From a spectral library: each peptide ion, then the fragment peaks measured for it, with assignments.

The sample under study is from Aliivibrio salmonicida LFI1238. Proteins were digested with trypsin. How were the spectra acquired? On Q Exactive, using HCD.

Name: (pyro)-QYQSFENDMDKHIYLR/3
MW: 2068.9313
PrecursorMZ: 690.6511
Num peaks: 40
159.076 15
173.128 14
175.119 56 y(1)
201.123 13
203.085 16
207.113 28
229.118 13
230.077 18
247.108 71 a(2)
254.150 18
264.134 15
275.102 27 b(2)
279.083 18
292.129 12
304.161 100
343.161 23
392.167 21
403.161 33 b(3)
451.266 35 y(3)
472.183 19 b(4)-H2O
484.203 16
564.350 27 y(4)
582.252 23
604.346 14
652.824 15 y(10)^2
653.286 65
701.409 36 y(5)
708.839 13
717.344 14 y(11)^2
766.372 90
791.381 13
829.503 18 y(6)
834.394 17 y(13)^2
834.896 20 y(13)^2 iso1
879.456 23
923.531 27
944.529 13 y(7)
987.529 18
993.499 27
1108.527 40
Estimated probability: 0.99

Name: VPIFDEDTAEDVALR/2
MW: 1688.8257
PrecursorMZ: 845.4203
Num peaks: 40
120.081 16 Imm-F
129.102 9
136.076 9
169.134 48 a(2)
175.119 25 y(1)
183.149 93 internal PI-CO
197.129 96 b(2)
211.144 63 internal PI
215.139 15
233.129 24
233.165 9
243.134 27
261.123 21
263.103 8 internal FD
301.187 10
310.213 23 b(3)
358.212 24 internal PIF
359.240 15 y(3)
402.235 8
429.286 10 a(4)
457.281 11 b(4)
458.309 44 y(4)
473.240 25 internal PIFD
473.273 11
560.288 11
573.338 15 y(5)
659.336 9
702.379 15 y(6)
760.383 29
773.416 22 y(7)
795.886 24 y(14)^2
859.453 26
874.463 43 y(8)
989.490 36 y(9)
1022.516 12
1118.533 35 y(10)
1119.566 60
1233.560 64 y(11)
1380.630 100 y(12)
1493.713 26 y(13)
Estimated probability: 0.99

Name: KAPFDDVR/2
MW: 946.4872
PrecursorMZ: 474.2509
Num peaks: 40
70.066 38 Imm-P
72.081 7 Imm-V
74.061 2
84.081 57 Imm-K-NH3
86.097 12
92.174 2
101.108 8 a(1)
110.072 3
112.087 1 Imm-R-NH3
120.081 2 Imm-F
129.102 100
130.086 4
136.076 1
141.102 1
147.113 4
155.118 8
158.093 1 y(1)-NH3
171.076 2
173.129 3
175.119 9 y(1)
182.129 5 b(2)-H2O
183.113 5 b(2)-NH3
183.149 3
187.107 3
189.087 2
200.140 8 b(2)
211.144 1
217.134 10 internal PF-CO
245.129 4 internal PF
274.187 54 y(2)
360.155 2 internal PFD
366.198 4
374.685 24 y(6)^2
389.213 3 y(3)
457.252 2
504.241 5 y(4)
521.250 2
651.310 7 y(5)
748.363 12 y(6)
819.400 3 y(7)
Estimated probability: 0.99

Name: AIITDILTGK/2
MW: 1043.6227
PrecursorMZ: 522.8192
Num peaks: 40
84.045 2
84.081 3 Imm-K-NH3
86.097 100 Imm-L/I
92.175 1
101.071 1
102.055 1
110.072 4
120.081 24
127.087 1
129.102 4 y(1)-H2O
130.065 1
136.076 2
143.118 1
147.113 2 y(1)
157.133 44 a(2)
166.086 16
175.119 1
185.128 17 b(2)
187.144 2 internal IT-CO
199.180 2
201.123 1 internal DI-CO
204.134 3 y(2)
209.103 1
215.139 4 internal IT
229.118 1 internal DI
279.170 2
305.182 8 y(3)
330.166 5 internal ITD
415.255 1
418.265 3 y(4)
443.250 2 internal IITD
531.352 2 y(5)
563.236 3
634.273 5
646.379 2 y(6)
652.284 2
747.354 1
747.422 4 y(7)
765.370 1
860.508 3 y(8)
Estimated probability: 0.99

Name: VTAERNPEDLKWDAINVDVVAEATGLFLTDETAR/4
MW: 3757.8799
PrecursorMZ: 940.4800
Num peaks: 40
272.160 11 b(3)
282.181 13
299.172 11 internal AIN
329.146 16 internal NVD
347.204 19 y(3)
476.247 43 y(4)
535.288 27
541.753 14
591.273 45 y(5)
618.312 11 b(16)^3
671.347 20 b(6)
689.677 20 b(18)^3
692.321 73 y(6)
755.724 12 b(20)^3
805.405 74 y(7)
813.900 12
869.943 26 b(15)^2
874.465 14
897.441 12 b(8)
926.964 25 b(16)^2
934.455 13 y(8)-H2O
952.474 92 y(8)
976.504 10 b(17)^2
1012.469 39 b(9)
1034.012 81 b(18)^2
1065.561 27 y(9)
1081.506 52
1082.499 100
1084.046 58
1122.580 61 y(10)
1125.555 43 b(10)
1133.080 16 b(20)^2
1133.581 30 b(20)^2 iso1
1223.629 36 y(11)
1282.614 12
1294.668 15 y(12)
1295.670 17 y(12) iso1
1321.597 12
1415.753 11
1495.749 12
Estimated probability: 0.99